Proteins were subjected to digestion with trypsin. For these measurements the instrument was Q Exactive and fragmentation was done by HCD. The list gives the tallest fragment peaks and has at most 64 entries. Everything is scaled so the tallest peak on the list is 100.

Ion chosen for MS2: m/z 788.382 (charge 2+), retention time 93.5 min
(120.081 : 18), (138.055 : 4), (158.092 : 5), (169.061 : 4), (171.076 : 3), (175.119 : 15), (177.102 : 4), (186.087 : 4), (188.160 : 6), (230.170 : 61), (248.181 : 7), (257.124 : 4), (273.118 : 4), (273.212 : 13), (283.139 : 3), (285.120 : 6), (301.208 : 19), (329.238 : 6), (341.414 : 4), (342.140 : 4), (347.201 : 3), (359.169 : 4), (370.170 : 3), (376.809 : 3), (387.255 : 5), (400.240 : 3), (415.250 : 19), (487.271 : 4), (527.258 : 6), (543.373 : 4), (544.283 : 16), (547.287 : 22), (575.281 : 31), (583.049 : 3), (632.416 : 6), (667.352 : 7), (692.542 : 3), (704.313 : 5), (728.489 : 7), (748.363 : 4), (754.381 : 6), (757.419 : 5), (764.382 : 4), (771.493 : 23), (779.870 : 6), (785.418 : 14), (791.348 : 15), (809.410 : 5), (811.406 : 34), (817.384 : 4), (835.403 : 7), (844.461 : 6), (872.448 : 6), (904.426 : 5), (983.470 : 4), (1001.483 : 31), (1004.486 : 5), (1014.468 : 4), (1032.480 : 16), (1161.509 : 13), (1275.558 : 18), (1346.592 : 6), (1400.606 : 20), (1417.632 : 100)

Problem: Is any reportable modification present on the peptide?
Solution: Yes. Modification(s): a TMT 6/10/11-plex tag on the N-terminus, carbamidomethylation on C3 and carbamidomethylation on C7.

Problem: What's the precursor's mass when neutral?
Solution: 1574.749 Da. Working: subtract the proton mass 1.00728 from the m/z, then multiply by 2.

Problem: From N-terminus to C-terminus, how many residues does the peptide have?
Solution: A total of 12 residues.

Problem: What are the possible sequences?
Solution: [TMT6plex]-ANC[Carbamidomethyl]PLSC[Carbamidomethyl]PANSR
Chance of being right: 0.99

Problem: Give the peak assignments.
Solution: 158.092 y1-NH3; 175.119 y1; 186.087 int AN; 230.170 whole tag; 273.118 int ANS; 273.212 a1; 283.139 int PAN; 301.208 b1; 359.169 y3-NH3; 370.170 int PANS; 387.255 a2; 415.250 b2; 527.258 y5-NH3; 544.283 y5; 547.287 a3; 575.281 b3; 704.313 y6; 757.419 a5; 779.870 precursor-NH3++; 785.418 b5; 791.348 y7; 872.448 b6; 904.426 y8; 983.470 y9-H2O; 1001.483 y9; 1004.486 a7; 1014.468 b7-H2O; 1032.480 b7; 1161.509 y10; 1275.558 y11

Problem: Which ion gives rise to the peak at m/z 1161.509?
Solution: Identity of m/z 1161.509: y10 - the last 10 residues (CPLSCPANSR), charge 1+.

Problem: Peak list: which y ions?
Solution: y1, y5, y6, y7, y8, y9, y10 and y11.

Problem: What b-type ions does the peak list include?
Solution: b1, b2, b3, b5, b6 and b7.